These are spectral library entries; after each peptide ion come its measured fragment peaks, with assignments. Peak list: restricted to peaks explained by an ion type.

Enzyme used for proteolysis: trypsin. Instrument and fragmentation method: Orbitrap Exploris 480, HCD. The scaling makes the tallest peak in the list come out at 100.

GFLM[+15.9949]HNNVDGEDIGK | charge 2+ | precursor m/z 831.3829
120.081 Th / 9 [immonium F]
129.102 Th / 34 [y1-H2O]
130.086 Th / 13 [y1-NH3]
147.113 Th / 26 [y1]
177.102 Th / 20 [a2]
186.124 Th / 19 [y2-H2O]
204.134 Th / 100 [y2]
205.097 Th / 18 [b2]
302.099 Th / 10 [internal DGE]
317.218 Th / 45 [y3]
318.182 Th / 26 [b3]
417.125 Th / 12 [internal DGED]
432.246 Th / 19 [y4]
465.217 Th / 10 [b4]
599.269 Th / 24 [y11^2]
602.278 Th / 10 [b5]
618.308 Th / 35 [y6]
640.799 Th / 15 [y12-CH4SO^2]
652.323 Th / 9 [b6-CH4SO]
672.794 Th / 13 [y12^2]
716.323 Th / 11 [b6]
733.335 Th / 23 [y7]
799.382 Th / 53 [precursor-CH4SO^2]
929.420 Th / 18 [b8]
946.447 Th / 16 [y9]
980.458 Th / 9 [b9-CH4SO]
1044.450 Th / 19 [b9]
1060.486 Th / 34 [y10]
1197.543 Th / 30 [y11]
1281.552 Th / 32 [b12-CH4SO]
1345.546 Th / 34 [b12]
1458.628 Th / 9 [b13]
Certainty: 99%

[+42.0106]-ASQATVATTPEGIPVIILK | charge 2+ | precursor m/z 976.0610
129.102 Th / 14 [y1-H2O]
197.128 Th / 16 [internal PV]
216.098 Th / 28 [internal SQ]
260.197 Th / 18 [y2]
310.212 Th / 19 [internal IPV]
311.135 Th / 25 [b3-H2O]
329.145 Th / 44 [b3]
373.280 Th / 13 [y3]
397.208 Th / 15 [internal PEGI]
400.182 Th / 60 [b4]
423.296 Th / 20 [internal IPVI]
483.220 Th / 100 [b5-H2O]
501.230 Th / 36 [b5]
582.288 Th / 90 [b6-H2O]
600.299 Th / 14 [b6]
671.335 Th / 16 [b7]
682.486 Th / 77 [y6]
1078.688 Th / 67 [y10]
1179.735 Th / 18 [y11]
1351.818 Th / 35 [y13]
Certainty: 99%